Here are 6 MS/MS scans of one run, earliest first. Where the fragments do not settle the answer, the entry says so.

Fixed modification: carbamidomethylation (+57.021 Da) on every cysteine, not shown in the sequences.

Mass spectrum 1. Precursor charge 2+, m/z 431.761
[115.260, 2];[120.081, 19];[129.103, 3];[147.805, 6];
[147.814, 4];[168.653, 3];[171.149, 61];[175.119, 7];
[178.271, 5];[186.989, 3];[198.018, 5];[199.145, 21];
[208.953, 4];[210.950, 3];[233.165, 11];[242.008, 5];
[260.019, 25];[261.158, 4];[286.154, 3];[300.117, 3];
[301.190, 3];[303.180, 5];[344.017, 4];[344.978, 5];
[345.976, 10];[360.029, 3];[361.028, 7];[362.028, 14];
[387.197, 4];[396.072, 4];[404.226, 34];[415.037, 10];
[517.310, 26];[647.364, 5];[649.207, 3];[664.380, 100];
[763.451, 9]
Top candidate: VVFLTGAR
Conf.: 99%
Also possible: none in contention
Measured neutral mass: 861.507 Da
What each peak is: 664.380 is y(6) | 171.149 is a(2) | 404.226 is y(4) | 517.310 is y(5) | 199.145 is b(2) | 120.081 is F immonium | 233.165 is internal-FL-CO | 763.451 is y(7) | 175.119 is y(1) | 303.180 is y(3) | 387.197 is y(4)-NH3 | 261.158 is internal-FL | 286.154 is y(3)-NH3

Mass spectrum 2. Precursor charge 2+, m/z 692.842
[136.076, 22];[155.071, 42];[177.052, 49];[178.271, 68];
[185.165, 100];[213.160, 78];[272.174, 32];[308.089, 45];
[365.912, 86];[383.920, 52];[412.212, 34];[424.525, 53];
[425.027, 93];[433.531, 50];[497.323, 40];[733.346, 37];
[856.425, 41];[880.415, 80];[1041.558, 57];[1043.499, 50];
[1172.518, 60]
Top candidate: VLEYFNNQETK
Conf.: 90%
Also possible: none in contention
Measured neutral mass: 1383.669 Da
What each peak is: 185.165 is a(2) | 880.415 is b(7) | 213.160 is b(2) | 1172.518 is y(9) | 733.346 is y(6) | 136.076 is Y immonium

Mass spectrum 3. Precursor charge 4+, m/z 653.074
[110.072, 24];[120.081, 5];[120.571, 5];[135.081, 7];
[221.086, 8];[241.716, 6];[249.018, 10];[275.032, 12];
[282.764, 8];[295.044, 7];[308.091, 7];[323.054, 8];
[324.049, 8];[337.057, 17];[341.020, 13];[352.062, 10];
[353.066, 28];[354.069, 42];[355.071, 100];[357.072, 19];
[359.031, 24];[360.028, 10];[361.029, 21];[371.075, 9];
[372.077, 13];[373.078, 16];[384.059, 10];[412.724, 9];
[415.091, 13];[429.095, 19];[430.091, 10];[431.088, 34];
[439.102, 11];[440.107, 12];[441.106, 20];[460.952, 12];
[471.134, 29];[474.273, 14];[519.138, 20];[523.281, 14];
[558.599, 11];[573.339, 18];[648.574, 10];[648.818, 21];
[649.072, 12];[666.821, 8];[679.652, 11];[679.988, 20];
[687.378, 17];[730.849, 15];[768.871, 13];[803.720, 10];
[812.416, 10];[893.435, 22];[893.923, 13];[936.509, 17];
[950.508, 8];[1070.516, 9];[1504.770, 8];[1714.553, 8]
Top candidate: VTDRFGFLHEEELPDHNVAVER
Conf.: 90%
Also possible: none in contention
Measured neutral mass: 2608.267 Da
What each peak is: 110.072 is H immonium | 893.435 is b(15)++ | 648.818 is prec-NH3++++ | 679.988 is b(17)+++ isotope | 573.339 is y(5) | 687.378 is y(6) | 936.509 is b(8) | 730.849 is b(12)++ | 474.273 is y(4) | 768.871 is y(13)++ | 893.923 is y(15)++ | 649.072 is prec-NH3++++ isotope | 558.599 is y(14)+++ | 679.652 is b(17)+++ | 648.574 is prec-H2O++++ | 803.720 is y(20)+++ | 412.724 is y(7)++ | 120.081 is F immonium

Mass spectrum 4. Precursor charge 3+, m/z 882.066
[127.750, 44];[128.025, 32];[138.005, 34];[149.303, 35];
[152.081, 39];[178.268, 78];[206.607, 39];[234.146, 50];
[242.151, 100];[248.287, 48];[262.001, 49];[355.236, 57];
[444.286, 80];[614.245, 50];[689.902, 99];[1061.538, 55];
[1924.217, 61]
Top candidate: LQLLDGEYEVAM[Oxidation]QEM[Oxidation]EECPISK
Conf.: 60%
Also possible: none in contention
Measured neutral mass: 2643.176 Da
What each peak is: 242.151 is b(2) | 444.286 is y(4) | 355.236 is b(3) | 234.146 is y(2)

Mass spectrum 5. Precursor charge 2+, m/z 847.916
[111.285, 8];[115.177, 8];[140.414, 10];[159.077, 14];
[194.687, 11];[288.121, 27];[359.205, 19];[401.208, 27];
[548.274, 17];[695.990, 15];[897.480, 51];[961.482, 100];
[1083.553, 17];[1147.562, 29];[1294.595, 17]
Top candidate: SAELFWPSM[Oxidation]ASLPSR
Conf.: 90%
Also possible: none in contention
Measured neutral mass: 1693.817 Da
What each peak is: 961.482 is y(9) | 897.480 is y(9)-CH4SO | 1147.562 is y(10) | 288.121 is b(3) | 401.208 is b(4) | 359.205 is y(3) | 548.274 is b(5) | 159.077 is b(2)

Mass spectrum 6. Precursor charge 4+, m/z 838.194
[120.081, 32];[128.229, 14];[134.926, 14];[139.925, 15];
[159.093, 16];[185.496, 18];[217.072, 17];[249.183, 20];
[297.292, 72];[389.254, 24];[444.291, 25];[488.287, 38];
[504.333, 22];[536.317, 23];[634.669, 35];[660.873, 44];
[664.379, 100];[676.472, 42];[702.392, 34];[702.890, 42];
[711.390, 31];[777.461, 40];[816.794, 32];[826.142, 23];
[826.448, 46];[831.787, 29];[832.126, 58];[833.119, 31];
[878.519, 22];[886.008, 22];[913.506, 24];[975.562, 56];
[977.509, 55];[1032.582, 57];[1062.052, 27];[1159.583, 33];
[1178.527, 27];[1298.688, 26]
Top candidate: ATWETILDGKRLPPFETFSQGPTLQFTLR
Conf.: 90%
Also possible: none in contention
Measured neutral mass: 3348.747 Da
What each peak is: 664.379 is y(5) | 1032.582 is y(9) | 975.562 is y(8) | 777.461 is y(6) | 488.287 is y(8)++ | 1159.583 is b(20)++ | 120.081 is F immonium | 389.254 is y(3) | 536.317 is y(4) | 878.519 is y(7) | 159.093 is W immonium

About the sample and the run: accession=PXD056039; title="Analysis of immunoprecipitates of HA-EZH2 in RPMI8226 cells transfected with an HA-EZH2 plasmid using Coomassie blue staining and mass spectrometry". The biological source of the sample is Homo sapiens. Sample conditions: strain: RPMI8226; material: myeloma cell line immunoprecipitate; genotype: transfected with HA-EZH2 plasmid; treatment: anti-HA immunoprecipitation (bait HA-EZH2); extract: anti-HA immunoprecipitate, SDS-PAGE gel band, trypsin digest. Proteolysis was carried out with trypsin. Peptides were fragmented with HCD and the spectra were recorded on LTQ Orbitrap.